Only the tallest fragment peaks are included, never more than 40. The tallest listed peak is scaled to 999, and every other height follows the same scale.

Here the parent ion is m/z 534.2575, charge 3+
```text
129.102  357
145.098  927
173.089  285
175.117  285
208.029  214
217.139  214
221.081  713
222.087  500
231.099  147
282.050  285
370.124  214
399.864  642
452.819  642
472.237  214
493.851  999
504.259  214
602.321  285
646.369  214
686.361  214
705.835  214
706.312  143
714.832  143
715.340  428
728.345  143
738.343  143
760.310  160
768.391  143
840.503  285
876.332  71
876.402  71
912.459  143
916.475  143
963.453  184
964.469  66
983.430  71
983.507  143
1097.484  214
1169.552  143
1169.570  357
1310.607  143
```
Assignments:
- 129.102: y1-18
- 145.098: a2
- 173.089: b2
- 472.237: y4
- 705.835: y13-18^2
- 706.312: y13-17^2
- 714.832: y13^2
- 728.345: y6
- 760.310: b8
- 912.459: y8
- 983.507: y9
- 1169.570: y11
Suggested sequence: TAQMADAAIQQMHGK - 90%
Modifications: none
Formula: C65H109N21O22S2
Precursor error: +0.6 ppm
Explained intensity: 29%
Backbone bonds with an ion: 7 of 14
Observed mass: 1599.751 Da
Order taken from the database: T1-A2, Q3-M4, A5-D6, M12-K15

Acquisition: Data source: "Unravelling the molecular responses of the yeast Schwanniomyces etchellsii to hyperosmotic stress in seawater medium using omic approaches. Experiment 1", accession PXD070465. Experimental condition: organism: Schwanniomyces etchellsii; strain: CECT 11406; material: yeast cells. Protein digestion was performed with trypsin. These spectra were measured on TripleTOF 6600+.